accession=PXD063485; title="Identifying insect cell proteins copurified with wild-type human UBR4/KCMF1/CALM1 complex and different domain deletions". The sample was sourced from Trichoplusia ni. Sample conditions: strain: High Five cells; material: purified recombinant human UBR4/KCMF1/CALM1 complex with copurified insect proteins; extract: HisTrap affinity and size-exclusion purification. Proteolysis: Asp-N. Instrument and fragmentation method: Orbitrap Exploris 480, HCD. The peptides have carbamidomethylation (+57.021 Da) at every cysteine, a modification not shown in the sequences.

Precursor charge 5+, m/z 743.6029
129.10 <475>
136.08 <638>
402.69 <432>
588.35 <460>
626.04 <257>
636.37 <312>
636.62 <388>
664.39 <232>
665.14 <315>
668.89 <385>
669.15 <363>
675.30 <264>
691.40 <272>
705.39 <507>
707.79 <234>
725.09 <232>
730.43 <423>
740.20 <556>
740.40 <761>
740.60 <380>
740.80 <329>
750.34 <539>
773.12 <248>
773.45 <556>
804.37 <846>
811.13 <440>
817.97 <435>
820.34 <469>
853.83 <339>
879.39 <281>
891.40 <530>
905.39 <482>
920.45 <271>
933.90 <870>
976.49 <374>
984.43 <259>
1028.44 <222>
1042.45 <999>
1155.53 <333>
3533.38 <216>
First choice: DAKRPYKRKHEPKKLAEIQNKLYEPREADY
How sure: 0.90
Mods: none; Chemical formula: C166H265N49O48; Theoretical neutral mass: 3712.9802 Da; Share of listed intensity explained: 52%; Cleavages seen: 11 of 29; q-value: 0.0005; Precursor neutral mass: 3712.978 Da; Order taken from the database: D1-E11, P12-K13, A16-I18, P25-Y30
Ion assignments: 136.08 (Y immonium); 588.35 (b14³⁺); 626.04 (b15³⁺); 705.39 (b11²⁺); 730.43 (b18³⁺); 740.20 (precursor-NH3⁵⁺); 740.40 (precursor-NH3⁵⁺+i); 740.60 (precursor-NH3⁵⁺+2i); 740.80 (precursor-NH3⁵⁺+3i); 750.34 (y6); 773.12 (b19³⁺); 773.45 (b19³⁺+i); 811.13 (b20³⁺); 817.97 (b13²⁺); 853.83 (b21³⁺); 879.39 (y7); 976.49 (y16²⁺); 1042.45 (y8); 1155.53 (y9)